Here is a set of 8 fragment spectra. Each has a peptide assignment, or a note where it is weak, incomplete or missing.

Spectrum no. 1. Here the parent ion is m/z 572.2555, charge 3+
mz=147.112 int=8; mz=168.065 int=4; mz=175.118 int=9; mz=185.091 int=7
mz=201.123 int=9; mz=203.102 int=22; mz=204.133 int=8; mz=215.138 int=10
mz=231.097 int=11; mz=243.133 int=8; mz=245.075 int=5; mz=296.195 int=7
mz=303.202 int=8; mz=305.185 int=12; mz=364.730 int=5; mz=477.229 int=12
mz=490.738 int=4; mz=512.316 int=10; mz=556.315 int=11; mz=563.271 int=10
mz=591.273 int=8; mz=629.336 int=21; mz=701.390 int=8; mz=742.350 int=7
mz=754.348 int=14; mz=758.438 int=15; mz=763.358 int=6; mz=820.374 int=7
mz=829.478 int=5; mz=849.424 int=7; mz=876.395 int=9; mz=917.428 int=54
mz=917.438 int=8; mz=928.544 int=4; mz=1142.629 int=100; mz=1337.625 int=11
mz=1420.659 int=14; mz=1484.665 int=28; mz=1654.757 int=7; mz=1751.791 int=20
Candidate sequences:
#1 TEM[+15.9949]EDLMSSK[+14.0157]DDVGK, probability 65%
#2 TEM[+15.9949]EDLMSSKD[+14.0157]DVGK, probability 10%
#3 TEM[+15.9949]EDLMSSKDD[+14.0157]VGK, probability 10%
Fragment annotation (best match):
mz=147.112 int=8 <y1>; mz=168.065 int=4 <?>; mz=175.118 int=9 <?>; mz=185.091 int=7 <?>
mz=201.123 int=9 <?>; mz=203.102 int=22 <a2>; mz=204.133 int=8 <y2>; mz=215.138 int=10 <?>
mz=231.097 int=11 <b2>; mz=243.133 int=8 <?>; mz=245.075 int=5 <?>; mz=296.195 int=7 <?>
mz=303.202 int=8 <y3>; mz=305.185 int=12 <?>; mz=364.730 int=5 <?>; mz=477.229 int=12 <?>
mz=490.738 int=4 <y9^2+>; mz=512.316 int=10 <?>; mz=556.315 int=11 <?>; mz=563.271 int=10 <?>
mz=591.273 int=8 <?>; mz=629.336 int=21 <?>; mz=701.390 int=8 <?>; mz=742.350 int=7 <?>
mz=754.348 int=14 <?>; mz=758.438 int=15 <?>; mz=763.358 int=6 <?>; mz=820.374 int=7 <?>
mz=829.478 int=5 <?>; mz=849.424 int=7 <y8>; mz=876.395 int=9 <?>; mz=917.428 int=54 <?>
mz=917.438 int=8 <?>; mz=928.544 int=4 <?>; mz=1142.629 int=100 <?>; mz=1337.625 int=11 <y12>
mz=1420.659 int=14 <y13-CH4SO>; mz=1484.665 int=28 <y13>; mz=1654.757 int=7 <?>; mz=1751.791 int=20 <?>

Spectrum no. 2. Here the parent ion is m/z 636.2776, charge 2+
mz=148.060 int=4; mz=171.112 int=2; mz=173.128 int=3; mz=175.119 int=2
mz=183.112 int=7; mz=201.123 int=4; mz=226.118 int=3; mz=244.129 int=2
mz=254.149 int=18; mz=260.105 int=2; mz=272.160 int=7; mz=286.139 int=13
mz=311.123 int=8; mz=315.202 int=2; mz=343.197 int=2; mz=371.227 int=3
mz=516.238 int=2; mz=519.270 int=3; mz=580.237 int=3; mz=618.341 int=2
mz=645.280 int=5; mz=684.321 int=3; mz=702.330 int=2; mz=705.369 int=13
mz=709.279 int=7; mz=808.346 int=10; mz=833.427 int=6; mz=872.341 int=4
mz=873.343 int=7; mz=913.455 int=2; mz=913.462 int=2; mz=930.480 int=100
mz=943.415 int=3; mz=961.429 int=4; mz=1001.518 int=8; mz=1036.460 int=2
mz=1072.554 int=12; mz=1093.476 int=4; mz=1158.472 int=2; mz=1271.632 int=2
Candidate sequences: no reliable match

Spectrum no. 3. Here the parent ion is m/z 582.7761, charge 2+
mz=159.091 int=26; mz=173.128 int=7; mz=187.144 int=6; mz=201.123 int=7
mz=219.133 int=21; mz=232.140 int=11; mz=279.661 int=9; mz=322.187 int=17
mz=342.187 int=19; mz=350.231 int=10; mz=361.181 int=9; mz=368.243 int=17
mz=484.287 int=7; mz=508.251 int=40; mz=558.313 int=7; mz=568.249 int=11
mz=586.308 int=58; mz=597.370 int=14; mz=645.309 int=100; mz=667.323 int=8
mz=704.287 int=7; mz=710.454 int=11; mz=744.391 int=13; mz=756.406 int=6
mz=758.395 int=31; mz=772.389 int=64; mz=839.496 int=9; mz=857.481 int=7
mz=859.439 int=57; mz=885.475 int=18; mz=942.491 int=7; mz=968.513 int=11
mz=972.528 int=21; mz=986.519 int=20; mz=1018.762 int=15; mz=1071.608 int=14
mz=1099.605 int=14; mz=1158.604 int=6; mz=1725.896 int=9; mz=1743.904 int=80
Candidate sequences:
#1 ADLEM[+15.9949]QIESL, probability 60%
Fragment annotation:
mz=159.091 int=26 <?>; mz=173.128 int=7 <?>; mz=187.144 int=6 <?>; mz=201.123 int=7 <y2-H2O>
mz=219.133 int=21 <y2>; mz=232.140 int=11 <?>; mz=279.661 int=9 <?>; mz=322.187 int=17 <?>
mz=342.187 int=19 <?>; mz=350.231 int=10 <?>; mz=361.181 int=9 <?>; mz=368.243 int=17 <?>
mz=484.287 int=7 <?>; mz=508.251 int=40 <?>; mz=558.313 int=7 <?>; mz=568.249 int=11 <?>
mz=586.308 int=58 <?>; mz=597.370 int=14 <?>; mz=645.309 int=100 <?>; mz=667.323 int=8 <?>
mz=704.287 int=7 <b6>; mz=710.454 int=11 <?>; mz=744.391 int=13 <?>; mz=756.406 int=6 <?>
mz=758.395 int=31 <?>; mz=772.389 int=64 <?>; mz=839.496 int=9 <?>; mz=857.481 int=7 <?>
mz=859.439 int=57 <?>; mz=885.475 int=18 <?>; mz=942.491 int=7 <?>; mz=968.513 int=11 <?>
mz=972.528 int=21 <?>; mz=986.519 int=20 <?>; mz=1018.762 int=15 <?>; mz=1071.608 int=14 <?>
mz=1099.605 int=14 <?>; mz=1158.604 int=6 <?>; mz=1725.896 int=9 <?>; mz=1743.904 int=80 <?>

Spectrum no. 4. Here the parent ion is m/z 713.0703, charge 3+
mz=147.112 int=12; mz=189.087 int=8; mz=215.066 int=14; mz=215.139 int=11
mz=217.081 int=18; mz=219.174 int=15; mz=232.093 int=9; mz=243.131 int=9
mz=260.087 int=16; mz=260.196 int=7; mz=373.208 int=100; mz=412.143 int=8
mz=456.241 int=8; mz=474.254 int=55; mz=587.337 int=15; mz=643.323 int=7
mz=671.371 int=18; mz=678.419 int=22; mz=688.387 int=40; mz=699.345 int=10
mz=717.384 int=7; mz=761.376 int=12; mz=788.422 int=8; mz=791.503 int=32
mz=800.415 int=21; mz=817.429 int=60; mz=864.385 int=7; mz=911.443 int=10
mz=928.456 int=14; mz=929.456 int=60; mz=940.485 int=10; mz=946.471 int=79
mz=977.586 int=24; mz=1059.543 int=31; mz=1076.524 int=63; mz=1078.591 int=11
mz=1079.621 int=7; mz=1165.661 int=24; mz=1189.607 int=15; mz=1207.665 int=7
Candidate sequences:
#1 [+57.0215]-RLEDQLAGLQQELAALALK, probability 35%
Fragment annotation:
mz=147.112 int=12 <y1>; mz=189.087 int=8 <?>; mz=215.066 int=14 <?>; mz=215.139 int=11 <?>
mz=217.081 int=18 <?>; mz=219.174 int=15 <?>; mz=232.093 int=9 <?>; mz=243.131 int=9 <?>
mz=260.087 int=16 <?>; mz=260.196 int=7 <y2>; mz=373.208 int=100 <?>; mz=412.143 int=8 <?>
mz=456.241 int=8 <?>; mz=474.254 int=55 <?>; mz=587.337 int=15 <?>; mz=643.323 int=7 <?>
mz=671.371 int=18 <?>; mz=678.419 int=22 <?>; mz=688.387 int=40 <?>; mz=699.345 int=10 <b5>
mz=717.384 int=7 <?>; mz=761.376 int=12 <?>; mz=788.422 int=8 <?>; mz=791.503 int=32 <?>
mz=800.415 int=21 <?>; mz=817.429 int=60 <?>; mz=864.385 int=7 <?>; mz=911.443 int=10 <?>
mz=928.456 int=14 <?>; mz=929.456 int=60 <?>; mz=940.485 int=10 <b8>; mz=946.471 int=79 <?>
mz=977.586 int=24 <?>; mz=1059.543 int=31 <?>; mz=1076.524 int=63 <?>; mz=1078.591 int=11 <?>
mz=1079.621 int=7 <?>; mz=1165.661 int=24 <?>; mz=1189.607 int=15 <?>; mz=1207.665 int=7 <?>

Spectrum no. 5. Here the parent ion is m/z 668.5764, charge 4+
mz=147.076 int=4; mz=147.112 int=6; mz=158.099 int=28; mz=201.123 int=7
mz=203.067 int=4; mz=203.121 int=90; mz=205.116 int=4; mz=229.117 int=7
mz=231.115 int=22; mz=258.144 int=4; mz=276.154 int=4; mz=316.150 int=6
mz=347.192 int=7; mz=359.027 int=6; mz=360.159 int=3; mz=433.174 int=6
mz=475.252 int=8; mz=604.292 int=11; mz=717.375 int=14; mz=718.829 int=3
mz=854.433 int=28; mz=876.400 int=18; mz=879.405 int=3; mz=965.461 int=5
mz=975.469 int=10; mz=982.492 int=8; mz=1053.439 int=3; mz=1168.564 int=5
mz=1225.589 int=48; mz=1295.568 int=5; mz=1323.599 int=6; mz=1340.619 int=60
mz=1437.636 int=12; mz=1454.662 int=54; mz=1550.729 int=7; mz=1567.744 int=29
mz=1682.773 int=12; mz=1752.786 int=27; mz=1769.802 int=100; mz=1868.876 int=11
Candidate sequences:
#1 DLYTNTVLSGGTTMYP[+15.9949]GIAHRMQ[+0.9840]K, probability 35%
#2 DLYTNTVLSGGTTM[+15.9949]YPGIAHRMQ[+0.9840]K, probability 25%
Fragment annotation (best match):
mz=147.076 int=4 <?>; mz=147.112 int=6 <y1>; mz=158.099 int=28 <?>; mz=201.123 int=7 <a2>
mz=203.067 int=4 <?>; mz=203.121 int=90 <?>; mz=205.116 int=4 <?>; mz=229.117 int=7 <b2>
mz=231.115 int=22 <?>; mz=258.144 int=4 <y2-H2O>; mz=276.154 int=4 <y2>; mz=316.150 int=6 <?>
mz=347.192 int=7 <?>; mz=359.027 int=6 <?>; mz=360.159 int=3 <?>; mz=433.174 int=6 <?>
mz=475.252 int=8 <?>; mz=604.292 int=11 <?>; mz=717.375 int=14 <?>; mz=718.829 int=3 <?>
mz=854.433 int=28 <?>; mz=876.400 int=18 <y16^2+>; mz=879.405 int=3 <?>; mz=965.461 int=5 <?>
mz=975.469 int=10 <?>; mz=982.492 int=8 <y18^2+>; mz=1053.439 int=3 <?>; mz=1168.564 int=5 <?>
mz=1225.589 int=48 <?>; mz=1295.568 int=5 <?>; mz=1323.599 int=6 <?>; mz=1340.619 int=60 <?>
mz=1437.636 int=12 <b14-NH3>; mz=1454.662 int=54 <b14>; mz=1550.729 int=7 <y13>; mz=1567.744 int=29 <?>
mz=1682.773 int=12 <?>; mz=1752.786 int=27 <?>; mz=1769.802 int=100 <b17-H2O>; mz=1868.876 int=11 <?>

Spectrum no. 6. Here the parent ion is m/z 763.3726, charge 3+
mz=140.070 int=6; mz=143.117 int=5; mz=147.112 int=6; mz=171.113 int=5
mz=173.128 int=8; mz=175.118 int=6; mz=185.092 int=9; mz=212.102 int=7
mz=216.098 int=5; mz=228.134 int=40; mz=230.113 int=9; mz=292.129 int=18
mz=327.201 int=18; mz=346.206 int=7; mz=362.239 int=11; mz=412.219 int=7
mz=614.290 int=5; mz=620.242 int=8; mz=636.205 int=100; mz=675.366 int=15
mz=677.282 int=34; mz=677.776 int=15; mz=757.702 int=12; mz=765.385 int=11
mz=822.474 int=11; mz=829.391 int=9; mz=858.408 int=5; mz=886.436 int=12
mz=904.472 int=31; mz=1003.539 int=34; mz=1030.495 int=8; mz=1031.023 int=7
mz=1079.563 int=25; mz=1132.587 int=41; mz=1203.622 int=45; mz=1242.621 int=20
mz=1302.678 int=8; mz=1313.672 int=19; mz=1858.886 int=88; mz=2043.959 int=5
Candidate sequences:
#1 QTTVSN[+0.9840]SQQAYQEAFEISKK, probability 50%
#2 QTTVSNSQ[+0.9840]QAYQEAFEISKK, probability 20%
#3 QTTVSNSQQ[+0.9840]AYQEAFEISKK, probability 15%
Fragment annotation (best match):
mz=140.070 int=6 <?>; mz=143.117 int=5 <?>; mz=147.112 int=6 <y1>; mz=171.113 int=5 <?>
mz=173.128 int=8 <?>; mz=175.118 int=6 <?>; mz=185.092 int=9 <?>; mz=212.102 int=7 <b2-H2O>
mz=216.098 int=5 <?>; mz=228.134 int=40 <?>; mz=230.113 int=9 <b2>; mz=292.129 int=18 <?>
mz=327.201 int=18 <?>; mz=346.206 int=7 <?>; mz=362.239 int=11 <y3>; mz=412.219 int=7 <b4-H2O>
mz=614.290 int=5 <b6-H2O>; mz=620.242 int=8 <?>; mz=636.205 int=100 <?>; mz=675.366 int=15 <?>
mz=677.282 int=34 <?>; mz=677.776 int=15 <?>; mz=757.702 int=12 <p-NH3^3+>; mz=765.385 int=11 <?>
mz=822.474 int=11 <y7>; mz=829.391 int=9 <?>; mz=858.408 int=5 <?>; mz=886.436 int=12 <y15^2+>
mz=904.472 int=31 <?>; mz=1003.539 int=34 <?>; mz=1030.495 int=8 <?>; mz=1031.023 int=7 <?>
mz=1079.563 int=25 <y9>; mz=1132.587 int=41 <?>; mz=1203.622 int=45 <?>; mz=1242.621 int=20 <y10>
mz=1302.678 int=8 <?>; mz=1313.672 int=19 <y11>; mz=1858.886 int=88 <y16>; mz=2043.959 int=5 <?>

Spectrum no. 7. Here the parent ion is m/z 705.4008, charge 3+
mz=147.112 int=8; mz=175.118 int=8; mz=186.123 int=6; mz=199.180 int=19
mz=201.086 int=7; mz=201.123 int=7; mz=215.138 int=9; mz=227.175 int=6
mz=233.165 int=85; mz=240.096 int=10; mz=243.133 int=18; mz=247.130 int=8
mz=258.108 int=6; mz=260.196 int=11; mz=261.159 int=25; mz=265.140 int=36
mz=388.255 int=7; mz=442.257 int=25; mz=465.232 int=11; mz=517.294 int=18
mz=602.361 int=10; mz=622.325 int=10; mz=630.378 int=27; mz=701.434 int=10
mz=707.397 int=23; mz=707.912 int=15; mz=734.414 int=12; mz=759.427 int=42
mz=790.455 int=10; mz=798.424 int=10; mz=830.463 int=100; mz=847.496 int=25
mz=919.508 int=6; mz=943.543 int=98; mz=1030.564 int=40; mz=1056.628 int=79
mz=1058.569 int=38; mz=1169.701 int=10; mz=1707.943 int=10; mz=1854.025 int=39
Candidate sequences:
#1 FLEQQNK[+57.0215]ILLAELEQLK, probability 55%
#2 FLE[+57.0215]QQNKILLAELEQLK, probability 10%
Fragment annotation (best match):
mz=147.112 int=8 <y1>; mz=175.118 int=8 <?>; mz=186.123 int=6 <?>; mz=199.180 int=19 <int IL-CO>
mz=201.086 int=7 <int AE>; mz=201.123 int=7 <?>; mz=215.138 int=9 <int LE-CO>; mz=227.175 int=6 <int IL>
mz=233.165 int=85 <a2>; mz=240.096 int=10 <int EQ-H2O>; mz=243.133 int=18 <int LE>; mz=247.130 int=8 <?>
mz=258.108 int=6 <int EQ>; mz=260.196 int=11 <y2>; mz=261.159 int=25 <b2>; mz=265.140 int=36 <?>
mz=388.255 int=7 <y3>; mz=442.257 int=25 <?>; mz=465.232 int=11 <?>; mz=517.294 int=18 <y4>
mz=602.361 int=10 <?>; mz=622.325 int=10 <?>; mz=630.378 int=27 <y5>; mz=701.434 int=10 <?>
mz=707.397 int=23 <?>; mz=707.912 int=15 <?>; mz=734.414 int=12 <?>; mz=759.427 int=42 <y6>
mz=790.455 int=10 <b13-H2O^2+>; mz=798.424 int=10 <?>; mz=830.463 int=100 <y7>; mz=847.496 int=25 <?>
mz=919.508 int=6 <?>; mz=943.543 int=98 <y8>; mz=1030.564 int=40 <a8>; mz=1056.628 int=79 <y9>
mz=1058.569 int=38 <b8>; mz=1169.701 int=10 <y10>; mz=1707.943 int=10 <y14-NH3>; mz=1854.025 int=39 <y15>

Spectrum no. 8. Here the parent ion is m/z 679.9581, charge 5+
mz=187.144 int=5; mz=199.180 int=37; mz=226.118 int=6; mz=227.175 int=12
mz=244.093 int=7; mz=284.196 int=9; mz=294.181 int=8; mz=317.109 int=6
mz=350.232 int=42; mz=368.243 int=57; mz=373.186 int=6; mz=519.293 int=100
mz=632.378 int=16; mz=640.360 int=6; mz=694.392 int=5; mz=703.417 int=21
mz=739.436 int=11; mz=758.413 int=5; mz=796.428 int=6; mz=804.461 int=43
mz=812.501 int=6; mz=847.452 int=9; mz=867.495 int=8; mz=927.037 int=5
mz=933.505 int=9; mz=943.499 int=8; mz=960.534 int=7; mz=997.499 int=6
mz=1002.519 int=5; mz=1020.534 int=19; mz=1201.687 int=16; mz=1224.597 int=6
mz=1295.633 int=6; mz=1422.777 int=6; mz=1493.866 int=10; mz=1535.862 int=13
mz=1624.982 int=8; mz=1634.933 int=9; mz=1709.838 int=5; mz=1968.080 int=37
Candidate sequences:
#1 FVSELWKDVDRIIGLDQVAGMSETALPGAFK at M+3, probability 60%
Fragment annotation:
mz=187.144 int=5 <?>; mz=199.180 int=37 <?>; mz=226.118 int=6 <int PGA>; mz=227.175 int=12 <?>
mz=244.093 int=7 <?>; mz=284.196 int=9 <int IIG>; mz=294.181 int=8 <y2>; mz=317.109 int=6 <?>
mz=350.232 int=42 <?>; mz=368.243 int=57 <?>; mz=373.186 int=6 <int PGAF>; mz=519.293 int=100 <y5>
mz=632.378 int=16 <y6>; mz=640.360 int=6 <?>; mz=694.392 int=5 <?>; mz=703.417 int=21 <y7>
mz=739.436 int=11 <?>; mz=758.413 int=5 <?>; mz=796.428 int=6 <?>; mz=804.461 int=43 <y8>
mz=812.501 int=6 <?>; mz=847.452 int=9 <?>; mz=867.495 int=8 <?>; mz=927.037 int=5 <?>
mz=933.505 int=9 <y9>; mz=943.499 int=8 <?>; mz=960.534 int=7 <?>; mz=997.499 int=6 <?>
mz=1002.519 int=5 <y10-H2O>; mz=1020.534 int=19 <y10>; mz=1201.687 int=16 <?>; mz=1224.597 int=6 <?>
mz=1295.633 int=6 <?>; mz=1422.777 int=6 <?>; mz=1493.866 int=10 <?>; mz=1535.862 int=13 <?>
mz=1624.982 int=8 <?>; mz=1634.933 int=9 <?>; mz=1709.838 int=5 <?>; mz=1968.080 int=37 <?>

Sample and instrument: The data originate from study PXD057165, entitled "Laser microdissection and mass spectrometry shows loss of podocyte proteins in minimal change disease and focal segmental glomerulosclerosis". The sample comes from Homo sapiens. The digest was prepared with trypsin. Acquisition instrument: Q Exactive.